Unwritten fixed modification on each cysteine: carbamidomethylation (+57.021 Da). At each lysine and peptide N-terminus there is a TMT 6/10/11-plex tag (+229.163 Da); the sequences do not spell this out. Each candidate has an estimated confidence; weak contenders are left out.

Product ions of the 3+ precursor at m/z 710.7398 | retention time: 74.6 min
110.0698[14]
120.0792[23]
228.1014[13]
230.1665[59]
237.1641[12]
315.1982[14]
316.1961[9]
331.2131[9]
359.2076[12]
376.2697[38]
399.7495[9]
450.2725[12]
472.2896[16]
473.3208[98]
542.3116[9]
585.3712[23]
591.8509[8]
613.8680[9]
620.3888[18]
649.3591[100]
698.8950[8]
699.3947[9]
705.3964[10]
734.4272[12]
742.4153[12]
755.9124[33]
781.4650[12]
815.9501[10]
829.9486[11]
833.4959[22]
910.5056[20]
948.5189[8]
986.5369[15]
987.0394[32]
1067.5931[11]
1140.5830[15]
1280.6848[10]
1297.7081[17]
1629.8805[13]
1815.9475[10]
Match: ELIGREVGVDVNFPK [very high]
Precursor mass error: -12.9 ppm
Bonds covered: 11 of 14
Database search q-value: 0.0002
Protein match: AHNAK nucleoprotein (Ahnak, E9Q616)
Residues: 5445-5459
Measured neutral mass: 2129.198 Da
Residues the ladder does not order: G4-R5, E6-G8
Peak assignments: 376.2697 -> y1; 473.3208 -> y2; 237.1641 -> y2++; 620.3888 -> y3; 734.4272 -> y4; 833.4959 -> y5; 948.5189 -> y6; 359.2076 -> b1; 472.2896 -> b2; 585.3712 -> b3; 399.7495 -> b5++; 542.3116 -> b8++; 591.8509 -> b9++; 1297.7081 -> b10; 649.3591 -> b10++; 698.8950 -> b11++; 755.9124 -> b12++; 781.4650 -> b5-NH3; 910.5056 -> b6-NH3; 1280.6848 -> b10-NH3; 331.2131 -> a1; 120.0792 -> imm(F); 230.1665 -> tag ion; 699.3947 -> b11++ isotope

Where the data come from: Sample species: Mus musculus. Sample conditions: run type: fraction series; material: striatum; mixed conditions: vehicle + L-dopa and sitagliptin + L-dopa; fraction: fraction 05. Digestion protease: trypsin. Acquisition: HCD on Orbitrap Exploris 240.